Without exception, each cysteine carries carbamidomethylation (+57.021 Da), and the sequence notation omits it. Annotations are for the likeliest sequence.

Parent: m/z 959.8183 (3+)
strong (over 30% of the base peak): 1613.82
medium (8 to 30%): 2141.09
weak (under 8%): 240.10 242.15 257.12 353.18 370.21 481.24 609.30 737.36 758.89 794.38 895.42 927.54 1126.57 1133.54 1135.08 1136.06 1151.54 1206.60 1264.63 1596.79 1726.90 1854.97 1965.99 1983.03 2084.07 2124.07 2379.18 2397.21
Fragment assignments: y10 at 1206.60, y13^2 at 758.89, y14 at 1613.82, y15 at 1726.90, y16 at 1854.97, y17 at 1983.03, y18 at 2084.07, y19 at 2141.09, y20^2 at 1135.08, y21 at 2397.21, b2 at 240.10, b3 at 353.18, b4 at 481.24, b5 at 609.30, b6 at 737.36, b7 at 794.38, b8 at 895.42, b10 at 1151.54, b11 at 1264.63, y14-NH3 at 1596.79, y17-NH3 at 1965.99, y19-NH3 at 2124.07, y20-NH3^2 at 1126.57, y21-H2O at 2379.18, b10-H2O at 1133.54, int(QL) at 242.15, int(QQ) at 257.12, int(QLQ) at 370.21
Candidate: (-17.03)-QQLQQQGTQQIPPNVRPYEVGVCAR, probability 0.99
Formula: C123H197N39O39S; Calculated monoisotopic mass: 2876.4352 Da; Error: -0.7 ppm; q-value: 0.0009; Neutral mass: 2876.433 Da; Residues the ladder does not order: Q1-Q2, P13-V15, R16-R25

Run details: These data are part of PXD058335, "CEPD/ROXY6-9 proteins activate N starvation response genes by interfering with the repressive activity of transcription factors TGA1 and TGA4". The biological material was derived from Arabidopsis thaliana. Recorded for this sample: strain: Col-0; material: root; treatment: biotin 150 µM, 1 h; extract: streptavidin pull-down of biotinylated proteins. The digesting enzyme was trypsin. Note that the instrument was Q Exactive HF. The peak lists were processed by MaxQuant, which moves fragments of known charge to their 1+ m/z.